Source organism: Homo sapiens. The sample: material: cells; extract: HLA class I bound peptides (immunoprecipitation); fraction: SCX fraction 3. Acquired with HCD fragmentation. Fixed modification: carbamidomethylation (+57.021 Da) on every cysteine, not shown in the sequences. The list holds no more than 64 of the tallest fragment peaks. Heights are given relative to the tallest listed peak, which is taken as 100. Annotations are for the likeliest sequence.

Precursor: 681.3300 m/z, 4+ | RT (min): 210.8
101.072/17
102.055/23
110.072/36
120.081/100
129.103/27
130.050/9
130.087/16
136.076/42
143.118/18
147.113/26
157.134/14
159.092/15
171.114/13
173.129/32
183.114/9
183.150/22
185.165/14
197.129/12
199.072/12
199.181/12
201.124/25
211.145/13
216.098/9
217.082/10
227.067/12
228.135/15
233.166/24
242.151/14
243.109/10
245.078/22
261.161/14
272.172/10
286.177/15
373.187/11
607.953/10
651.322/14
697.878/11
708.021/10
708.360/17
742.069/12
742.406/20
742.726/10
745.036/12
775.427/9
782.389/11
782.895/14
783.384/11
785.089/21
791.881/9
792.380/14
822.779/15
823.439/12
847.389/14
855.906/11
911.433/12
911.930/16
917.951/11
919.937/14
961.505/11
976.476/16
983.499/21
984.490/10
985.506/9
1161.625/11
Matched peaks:
mz,ion
147.113,y1+
983.499,y8+
791.881,y12++
855.906,y13++
919.937,y14++
976.476,y15++
651.322,y15+++
708.021,y17+++
245.078,b2+
129.103,y1-H2O+
130.087,y1-NH3+
847.389,y13-NH3++
911.433,y14-NH3++
227.067,b2-H2O+
102.055,a1+
217.082,a2+
101.072,Imm-Q
110.072,Imm-H
120.081,Imm-F
159.092,Imm-W
708.360,y17+++ 13C
792.380,y12++ 13C
911.930,y14-NH3++ 13C
Assignment: EDLN(deam)QGILQQFEHWPHICTVEK - toss-up, 55% or EDLNQ(deam)GILQQFEHWPHICTVEK - long shot, 30% or none of these - long shot, 15%
Localization is not certain.
Neutral mass: 2721.291 Da